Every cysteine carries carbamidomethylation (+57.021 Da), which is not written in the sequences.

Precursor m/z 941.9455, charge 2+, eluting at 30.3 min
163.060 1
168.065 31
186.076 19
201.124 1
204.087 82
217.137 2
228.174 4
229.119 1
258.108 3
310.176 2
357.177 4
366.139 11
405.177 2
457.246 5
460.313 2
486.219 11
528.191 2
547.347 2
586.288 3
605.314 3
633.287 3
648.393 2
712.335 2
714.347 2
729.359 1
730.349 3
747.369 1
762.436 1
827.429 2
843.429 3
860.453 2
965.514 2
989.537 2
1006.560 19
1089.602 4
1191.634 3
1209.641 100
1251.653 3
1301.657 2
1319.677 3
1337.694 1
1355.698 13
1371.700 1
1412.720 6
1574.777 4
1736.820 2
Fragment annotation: y4 at 460.313, y5 at 547.347, y6 at 648.393, y7 at 762.436, b7 at 747.369, b8 at 860.453, b7-H2O at 729.359, b7-NH3 at 730.349, b8-NH3 at 843.429, a2 at 217.137, ox HexNAc-2H2O at 168.065, ox HexNAc-H2O at 186.076, ox HexNAc at 204.087, ox HexHexNAc at 366.139, ox Hex2HexNAc at 528.191, Y0 at 1006.560, Y1 at 1209.641, Y1+Fuc at 1355.698, Y2 at 1412.720, Y3 at 1574.777, Y4 at 1736.820, internal SL at 201.124
First choice: MLN(HexNAc2Hex2Fuc1)TSSLLK, good
Formula: C77H135N13O38S; Calculated monoisotopic mass: 1881.8752 Da; Intensity explained: 82%; Backbone bonds with an ion: 6 of 8; Taxon: Equus caballus; Order not fixed by the main ion series: M1-L2, S6-L7

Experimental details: Sample from Equus caballus. Sample conditions: material: spermatozoa (semen pellet). Protein cleavage by trypsin. MS2 spectra: HCD, acquired on Q Exactive HF.